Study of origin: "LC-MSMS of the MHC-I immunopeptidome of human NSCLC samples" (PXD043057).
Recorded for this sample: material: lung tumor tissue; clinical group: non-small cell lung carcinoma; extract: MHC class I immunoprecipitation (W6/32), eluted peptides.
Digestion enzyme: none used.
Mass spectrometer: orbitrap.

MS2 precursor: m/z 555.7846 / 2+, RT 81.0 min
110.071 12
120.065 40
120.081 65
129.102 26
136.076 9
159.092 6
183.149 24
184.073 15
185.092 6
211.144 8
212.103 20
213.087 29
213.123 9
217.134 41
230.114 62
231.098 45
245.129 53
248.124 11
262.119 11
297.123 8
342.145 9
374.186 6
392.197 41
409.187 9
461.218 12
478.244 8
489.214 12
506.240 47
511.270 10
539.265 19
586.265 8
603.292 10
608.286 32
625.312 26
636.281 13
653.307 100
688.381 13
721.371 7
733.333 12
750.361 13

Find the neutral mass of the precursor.
Taking the proton mass 1.00728 off the m/z and then multiplying by 2 gives 1109.555 Da.

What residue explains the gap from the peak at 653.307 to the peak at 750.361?
That is a gap of 97.054, so it matches proline (P) (residue mass 97.053).

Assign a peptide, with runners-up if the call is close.
FPFFNPIQT
Match confidence: very strong, 99%

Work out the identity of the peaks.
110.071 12 unassigned
120.065 40 y1
120.081 65 imm F
129.102 26 unassigned
136.076 9 unassigned
159.092 6 unassigned
183.149 24 int. PI-28
184.073 15 unassigned
185.092 6 unassigned
211.144 8 int. PI
212.103 20 int. NP
213.087 29 unassigned
213.123 9 unassigned
217.134 41 a2
230.114 62 y2-18
231.098 45 y2-17
245.129 53 b2
248.124 11 y2
262.119 11 int. FN
297.123 8 unassigned
342.145 9 unassigned
374.186 6 b3-18
392.197 41 b3
409.187 9 int. FFN
461.218 12 unassigned
478.244 8 unassigned
489.214 12 unassigned
506.240 47 int. PFFN
511.270 10 a4
539.265 19 b4
586.265 8 unassigned
603.292 10 int. PFFNP
608.286 32 unassigned
625.312 26 a5
636.281 13 b5-17
653.307 100 b5
688.381 13 unassigned
721.371 7 unassigned
733.333 12 b6-17
750.361 13 b6

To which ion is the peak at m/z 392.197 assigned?
m/z 392.197 is assigned as b3, that is, the first 3 residues (FPF), charge 1+.

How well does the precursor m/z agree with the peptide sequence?
The calculated m/z is 555.7846, so the error is +0.1 ppm.

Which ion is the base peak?
The signal at m/z 653.307 is annotated b5: the first 5 residues (FPFFN), charge 1+.